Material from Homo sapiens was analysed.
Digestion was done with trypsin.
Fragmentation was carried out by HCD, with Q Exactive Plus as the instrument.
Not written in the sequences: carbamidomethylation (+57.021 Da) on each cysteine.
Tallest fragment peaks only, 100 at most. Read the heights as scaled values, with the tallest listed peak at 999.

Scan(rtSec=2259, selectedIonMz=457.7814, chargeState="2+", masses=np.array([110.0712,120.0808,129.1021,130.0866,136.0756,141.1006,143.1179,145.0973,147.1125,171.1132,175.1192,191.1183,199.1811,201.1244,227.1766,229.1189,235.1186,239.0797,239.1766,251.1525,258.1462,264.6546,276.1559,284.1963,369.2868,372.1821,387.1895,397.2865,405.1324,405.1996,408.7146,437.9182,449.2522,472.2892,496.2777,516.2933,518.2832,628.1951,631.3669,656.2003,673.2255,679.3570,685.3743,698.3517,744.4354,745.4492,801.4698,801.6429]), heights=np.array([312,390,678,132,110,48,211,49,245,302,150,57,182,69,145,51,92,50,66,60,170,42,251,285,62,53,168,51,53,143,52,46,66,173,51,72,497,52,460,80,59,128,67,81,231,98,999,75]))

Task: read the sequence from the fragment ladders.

The precursor appears at m/z 457.7814 with charge 2+; its neutral mass is 913.548 Da.

y ions read from the C-terminal end; the starting point is water plus a proton (19.018):
y1 147.1125: +128.0947 = K
y2 276.1559: +129.0434 = E
y3 405.1996: +129.0437 = E
y4 518.2832: +113.0836 = L/I
y5 631.3669: +113.0837 = L/I
y7 801.4698: +170.1029 = a gap (could be A + V, or G + L/I, in either order)
From the last y ion up to MH+: 113.09 = L/I

The b ions, taken from the N-terminus, build up from a proton (1.007):
b2 171.1132: +170.1059 = a gap (could be A + V, or G + L/I, in either order)
b3 284.1963: +113.0831 = L/I
b4 397.2865: +113.0902 = L/I

The complement of y 801.4698 lies 57.02 from b 171.1132: G

LGLILEEK is the matched peptide, and its calculated mass is 913.548 Da. Caveat: nothing in these steps tells L from I.

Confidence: 0.99
Ion assignments: y1-18 129.10, y1-17 130.09, a2 143.12, y1 147.11, b2 171.11, int LI-28 199.18, int LI 227.18, y2-18 258.15, y2 276.16, b3 284.20, a4 369.29, y3-18 387.19, b4 397.29, y3 405.20, y4 518.28, y5 631.37, y7 801.47